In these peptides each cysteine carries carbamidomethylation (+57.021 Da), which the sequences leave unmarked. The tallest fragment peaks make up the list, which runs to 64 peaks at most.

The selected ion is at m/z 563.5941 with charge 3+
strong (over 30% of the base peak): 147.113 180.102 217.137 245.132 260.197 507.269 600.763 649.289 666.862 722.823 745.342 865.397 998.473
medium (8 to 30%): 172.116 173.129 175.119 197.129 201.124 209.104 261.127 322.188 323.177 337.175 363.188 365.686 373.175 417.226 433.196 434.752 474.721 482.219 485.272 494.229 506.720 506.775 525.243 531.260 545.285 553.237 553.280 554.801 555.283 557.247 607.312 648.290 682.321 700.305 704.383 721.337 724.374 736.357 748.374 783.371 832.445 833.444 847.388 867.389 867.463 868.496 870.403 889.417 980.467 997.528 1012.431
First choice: MIFPSSSGHPGAAGGCR
How sure: 0.90
Next best: none
Modified residues: only the fixed ones; Mass error: +2.7 ppm; Bond coverage: 7 of 16; Protein's organism: Cricetulus griseus; Neutral mass: 1687.760 Da
Marked peaks:
649.289 → y14 2+
217.137 → a2
745.342 → y8
722.823 → y15 2+
245.132 → b2
600.763 → y13 2+
433.196 → y14 3+
373.175 → y8 2+
553.237 → int(PSSSGH)
557.247 → y12 2+
482.219 → y15 3+
175.119 → y1
648.290 → y7

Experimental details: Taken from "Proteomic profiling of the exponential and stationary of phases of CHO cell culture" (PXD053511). The sample was prepared from Cricetulus griseus. Sample conditions: strain: CHO-K1GS (non-antibody producing); material: cell pellet; medium: CD FortiCHO with 4 mM L-glutamine; treatment: cycloheximide before harvest; dose: 100 µg/ml for 5 min; time: 96 h (exponential phase). Digestion of the proteins employed trypsin. Instrument used: Orbitrap Eclipse. Fragmentation used: HCD.